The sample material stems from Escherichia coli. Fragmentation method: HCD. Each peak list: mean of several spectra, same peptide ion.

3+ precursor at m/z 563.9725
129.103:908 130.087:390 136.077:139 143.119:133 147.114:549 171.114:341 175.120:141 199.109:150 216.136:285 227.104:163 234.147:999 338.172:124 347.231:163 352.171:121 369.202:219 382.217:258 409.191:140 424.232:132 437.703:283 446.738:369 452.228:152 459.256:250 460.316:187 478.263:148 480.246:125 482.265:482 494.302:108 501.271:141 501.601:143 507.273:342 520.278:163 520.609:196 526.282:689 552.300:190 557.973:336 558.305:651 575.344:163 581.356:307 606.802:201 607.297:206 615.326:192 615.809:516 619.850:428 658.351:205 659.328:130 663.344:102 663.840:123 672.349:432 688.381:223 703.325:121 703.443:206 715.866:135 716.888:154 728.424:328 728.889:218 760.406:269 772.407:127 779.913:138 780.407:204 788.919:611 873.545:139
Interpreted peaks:
147.11: y1
234.15: y2
347.23: y3
460.32: y4
575.34: y5
703.44: y6
873.55: y8
494.30: y9++
619.85: y12++
688.38: y13++
716.89: y14++
478.26: y14+++
760.41: y15++
507.27: y15+++
788.92: y16++
526.28: y16+++
171.11: b2
452.23: b5
352.17: b8++
409.19: b9++
437.70: b10++
615.81: b13++
672.35: b14++
728.89: b15++
772.41: b16++
129.10: y1-H2O
130.09: y1-NH3
216.14: y2-H2O
779.91: y16-H2O++
780.41: y16-NH3++
606.80: b13-H2O++
607.30: b13-NH3++
663.34: b14-H2O++
663.84: b14-NH3++
143.12: a2
424.23: a5
557.97: precursor-H2O+++
558.31: precursor-H2O+++ 13C
Sequences that fit: {"LGSGHGGHNGLKDIISK": "very strong"}
Molecular formula: C72H120N24O23
Monoisotopic mass: 1688.8958 Da
Bond coverage: 14 of 16
Stretches of unproven order: G6-H8